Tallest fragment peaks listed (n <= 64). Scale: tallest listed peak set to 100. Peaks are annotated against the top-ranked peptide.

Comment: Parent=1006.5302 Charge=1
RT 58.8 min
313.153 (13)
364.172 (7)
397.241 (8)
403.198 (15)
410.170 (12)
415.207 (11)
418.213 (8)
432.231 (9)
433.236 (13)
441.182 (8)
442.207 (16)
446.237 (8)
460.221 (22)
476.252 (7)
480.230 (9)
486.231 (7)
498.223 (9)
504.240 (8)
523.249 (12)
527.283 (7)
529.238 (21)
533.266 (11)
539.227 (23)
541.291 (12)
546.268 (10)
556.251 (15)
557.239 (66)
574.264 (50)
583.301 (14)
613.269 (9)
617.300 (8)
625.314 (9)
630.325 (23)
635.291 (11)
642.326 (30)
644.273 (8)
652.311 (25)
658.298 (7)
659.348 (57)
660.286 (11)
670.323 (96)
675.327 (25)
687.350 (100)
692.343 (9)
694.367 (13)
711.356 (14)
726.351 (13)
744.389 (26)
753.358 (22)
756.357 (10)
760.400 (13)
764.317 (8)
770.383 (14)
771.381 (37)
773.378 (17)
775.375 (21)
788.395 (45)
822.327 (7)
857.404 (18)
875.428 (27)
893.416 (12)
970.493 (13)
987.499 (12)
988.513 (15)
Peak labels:
* 313.153 = b4
* 460.221 = b5
* 574.264 = b6
* 687.350 = b7
* 788.395 = b8
* 875.428 = b9
* 442.207 = b5-H2O
* 556.251 = b6-H2O
* 557.239 = b6-NH3
* 670.323 = b7-NH3
* 770.383 = b8-H2O
* 432.231 = a5
* 546.268 = a6
* 659.348 = a7
* 760.400 = a8
* 988.513 = prec-H2O
* 403.198 = PSAF internal
* 446.237 = AFNI internal
* 476.252 = FNIT internal
* 630.325 = PSAFNI internal
Assignment: GPSAFNITSL
Match probability: 0.99
Modified residues: none | Calculated mass: 1005.5131 Da | Intensity explained: 51% | Bonds covered: 6 of 9 | Taxon: Homo sapiens | Precursor neutral mass: 1005.523 Da

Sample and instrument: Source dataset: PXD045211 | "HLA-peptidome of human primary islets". Origin (species): Homo sapiens. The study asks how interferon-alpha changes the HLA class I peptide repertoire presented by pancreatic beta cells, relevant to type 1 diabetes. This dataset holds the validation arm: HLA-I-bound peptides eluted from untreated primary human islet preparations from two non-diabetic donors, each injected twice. Sample conditions: material: pancreatic islets; clinical group: non-diabetic donor; treatment: none (untreated); extract: HLA class I-bound peptides (W6/32 immunoprecipitation). The spectra come from peptides that were not subjected to protease digestion. Data acquired on timsTOF SCP.